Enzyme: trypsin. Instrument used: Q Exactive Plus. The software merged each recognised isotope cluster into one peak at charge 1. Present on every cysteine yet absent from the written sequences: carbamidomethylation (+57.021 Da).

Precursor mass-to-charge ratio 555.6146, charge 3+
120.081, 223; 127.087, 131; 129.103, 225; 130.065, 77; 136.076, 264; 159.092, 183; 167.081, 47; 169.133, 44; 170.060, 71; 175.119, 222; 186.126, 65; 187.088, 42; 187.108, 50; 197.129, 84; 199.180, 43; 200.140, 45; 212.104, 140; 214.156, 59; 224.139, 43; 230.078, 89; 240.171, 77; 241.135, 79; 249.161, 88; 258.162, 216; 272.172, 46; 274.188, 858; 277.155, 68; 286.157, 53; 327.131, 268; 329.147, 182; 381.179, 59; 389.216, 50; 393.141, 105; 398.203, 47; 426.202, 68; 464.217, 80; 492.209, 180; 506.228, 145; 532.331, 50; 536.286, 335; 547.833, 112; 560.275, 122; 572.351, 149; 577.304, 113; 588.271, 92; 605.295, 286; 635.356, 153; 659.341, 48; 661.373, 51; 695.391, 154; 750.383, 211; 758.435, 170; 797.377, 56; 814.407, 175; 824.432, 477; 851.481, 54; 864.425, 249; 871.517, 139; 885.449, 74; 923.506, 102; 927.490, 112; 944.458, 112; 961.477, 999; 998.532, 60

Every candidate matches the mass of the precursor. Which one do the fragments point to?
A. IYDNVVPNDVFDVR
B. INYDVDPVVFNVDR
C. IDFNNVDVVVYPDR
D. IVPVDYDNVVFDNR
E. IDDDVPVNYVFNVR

A, which is IYDNVVPNDVFDVR. How many b and y ions does each candidate match? 11 for A, 4 for B, 1 for C, 1 for D and 2 for E.

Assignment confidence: 0.95
Identified fragments:
y1 175.119
y2 274.188
y3 389.216
y4 536.286
y5 635.356
y6 750.383
y7 864.425
y8 961.477
b2 277.155
b4 506.228
b5 605.295
y8-NH3 944.458
b5-NH3 588.271
a2 249.161
a5 577.304
internal VP-CO 169.133
internal VP 197.129
internal PN 212.104
internal DN 230.078
internal PND 327.131
internal DNV 329.147
internal YDN 393.141
internal VPND 426.202
internal YDNV 492.209
immonium F 120.081
immonium Y 136.076